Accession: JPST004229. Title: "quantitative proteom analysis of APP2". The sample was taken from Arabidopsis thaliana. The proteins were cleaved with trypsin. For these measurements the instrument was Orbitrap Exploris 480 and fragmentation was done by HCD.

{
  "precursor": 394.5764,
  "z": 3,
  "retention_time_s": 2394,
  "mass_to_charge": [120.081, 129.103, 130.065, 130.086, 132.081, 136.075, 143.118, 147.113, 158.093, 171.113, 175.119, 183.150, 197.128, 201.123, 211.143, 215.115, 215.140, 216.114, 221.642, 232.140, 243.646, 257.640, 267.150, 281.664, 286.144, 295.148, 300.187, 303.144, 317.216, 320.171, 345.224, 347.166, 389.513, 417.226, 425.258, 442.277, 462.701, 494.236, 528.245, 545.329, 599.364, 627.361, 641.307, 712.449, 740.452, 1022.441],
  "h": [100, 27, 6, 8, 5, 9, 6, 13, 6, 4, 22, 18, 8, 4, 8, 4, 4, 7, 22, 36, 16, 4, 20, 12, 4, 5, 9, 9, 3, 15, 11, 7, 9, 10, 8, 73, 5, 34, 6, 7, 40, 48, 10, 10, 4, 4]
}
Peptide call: YRPPIIPIGR
Probability correct: 99%
Modified residues: none
Formula: C56H92N16O12
Monoisotopic mass: 1180.7081 Da
Cleavages seen: 8 of 9
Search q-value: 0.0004
Measured neutral mass: 1180.707 Da
Residues whose order the peaks leave open: Y1-R2
Fragment matches:
- 136.075: immonium Y
- 158.093: y1-NH3
- 175.119: y1
- 215.115: y2-NH3
- 221.642: y4²⁺
- 232.140: y2
- 257.640: b4²⁺
- 303.144: b2-NH3
- 320.171: b2
- 345.224: y3
- 417.226: b3
- 442.277: y4
- 599.364: a5
- 627.361: b5
- 712.449: a6
- 740.452: b6